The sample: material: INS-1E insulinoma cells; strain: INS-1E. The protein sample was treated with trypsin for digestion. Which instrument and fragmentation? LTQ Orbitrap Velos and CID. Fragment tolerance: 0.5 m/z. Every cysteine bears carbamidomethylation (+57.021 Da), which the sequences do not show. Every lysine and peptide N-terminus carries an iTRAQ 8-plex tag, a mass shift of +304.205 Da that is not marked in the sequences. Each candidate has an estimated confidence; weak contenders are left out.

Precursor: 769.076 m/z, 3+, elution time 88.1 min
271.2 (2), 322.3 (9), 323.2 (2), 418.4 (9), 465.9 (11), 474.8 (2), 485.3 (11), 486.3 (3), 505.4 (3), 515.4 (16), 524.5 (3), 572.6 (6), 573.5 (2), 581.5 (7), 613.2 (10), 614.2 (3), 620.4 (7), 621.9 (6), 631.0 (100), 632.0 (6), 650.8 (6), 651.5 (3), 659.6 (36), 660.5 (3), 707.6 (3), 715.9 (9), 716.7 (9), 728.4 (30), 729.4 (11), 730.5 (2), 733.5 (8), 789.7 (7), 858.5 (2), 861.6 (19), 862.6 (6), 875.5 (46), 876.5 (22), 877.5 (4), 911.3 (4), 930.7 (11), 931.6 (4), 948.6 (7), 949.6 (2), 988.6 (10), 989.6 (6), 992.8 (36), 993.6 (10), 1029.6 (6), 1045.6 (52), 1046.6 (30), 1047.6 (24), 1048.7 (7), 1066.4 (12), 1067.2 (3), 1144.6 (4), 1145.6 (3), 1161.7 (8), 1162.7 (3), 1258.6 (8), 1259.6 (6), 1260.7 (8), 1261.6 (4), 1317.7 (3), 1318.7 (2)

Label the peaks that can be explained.
  322.3 y_2 +FR
  485.3 y_3 +Y
  613.2 y_4 +Q
  728.4 y_5 +D
  875.5 y_6 +F
  988.6 y_7 +L
  1045.6 y_8 +G
  1144.6 y_9 +V
  1258.6 y_10 +N
  418.4 b_1 +L
  505.4 b_2 +S
  620.4 b_3 +D
  733.5 b_4 +L
  861.6 b_5 +Q
  948.6 b_6 +S
  1161.7 b_8 +VN
  581.5 b_8(2+)
  1260.7 b_9 +V
  631.0 b_9(2+)
  1317.7 b_10 +G
  659.6 b_10(2+)
  715.9 b_11(2+) +L
  789.7 b_12(2+) +F
  911.3 b_14(2+) +DQ
  992.8 b_15(2+) +Y
  1066.4 b_16(2+) +F
  930.7 b_6-18
  1029.6 b_7-18
  486.3 y_3 iso1
  614.2 y_4 iso1
  729.4 y_5 iso1
  862.6 b_5 iso1
  876.5 y_6 iso1
  949.6 b_6 iso1
  989.6 y_7 iso1
  1046.6 y_8 iso1
  1145.6 y_9 iso1
  1162.7 b_8 iso1
  1259.6 y_10 iso1
  1261.6 b_9 iso1
  1318.7 b_10 iso1

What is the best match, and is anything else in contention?
LSDLQSVNVGLFDQYFR (prob. 0.99)